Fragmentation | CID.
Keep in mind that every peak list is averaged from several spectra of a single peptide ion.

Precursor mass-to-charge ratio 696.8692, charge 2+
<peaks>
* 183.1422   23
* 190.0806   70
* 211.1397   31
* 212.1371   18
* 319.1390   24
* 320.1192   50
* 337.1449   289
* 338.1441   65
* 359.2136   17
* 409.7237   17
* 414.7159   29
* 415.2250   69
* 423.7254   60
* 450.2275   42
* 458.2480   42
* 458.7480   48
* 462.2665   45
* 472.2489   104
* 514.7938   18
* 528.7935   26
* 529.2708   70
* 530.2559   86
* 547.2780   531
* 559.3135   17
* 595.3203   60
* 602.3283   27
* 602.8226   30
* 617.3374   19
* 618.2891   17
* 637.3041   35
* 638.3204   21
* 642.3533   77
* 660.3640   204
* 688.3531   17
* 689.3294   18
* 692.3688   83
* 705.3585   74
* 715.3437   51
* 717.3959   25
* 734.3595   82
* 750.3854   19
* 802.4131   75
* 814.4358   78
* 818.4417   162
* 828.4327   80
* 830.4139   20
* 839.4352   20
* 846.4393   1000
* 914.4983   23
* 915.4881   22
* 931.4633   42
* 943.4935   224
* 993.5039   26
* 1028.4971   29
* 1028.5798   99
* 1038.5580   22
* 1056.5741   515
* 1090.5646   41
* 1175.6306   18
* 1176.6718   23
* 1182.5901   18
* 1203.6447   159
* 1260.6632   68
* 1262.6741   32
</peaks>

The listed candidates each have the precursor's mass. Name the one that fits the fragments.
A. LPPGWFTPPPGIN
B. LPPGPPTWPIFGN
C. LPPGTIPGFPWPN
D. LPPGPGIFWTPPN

Answer: B (LPPGPPTWPIFGN). b and y ions matched in the spectrum: 6 for A, 16 for B, 4 for C and 6 for D.

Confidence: fairly high
Alternative assignments: PLPGPPTWPIFGN (very low)
Peak annotations, assuming the first:
ion	m/z
b_8	846.4393
y_5	547.2780
b_10	1056.5741
y_3	337.1449
b_9	943.4935
b_7	660.3640
a_8	818.4417
b_11	1203.6447
a_10	1028.5798
y_5-17	530.2559
internal-PPTWPI	692.3688
b_8-18	828.4327
b_7-18	642.3533
y_2	190.0806
internal-PIFG	415.2250
b_12	1260.6632
y_3 M+1	338.1441
internal-PTWPI	595.3203
y_3-17	320.1192
b_5	462.2665
y_8	931.4633
y_4	450.2275
b_2	211.1397
y_9	1028.4971
y_3-18	319.1390
a_2	183.1422
b_10-18	1038.5580
a_9	915.4881
y_11	1182.5901
b_6	559.3135
parent-17^2+	688.3531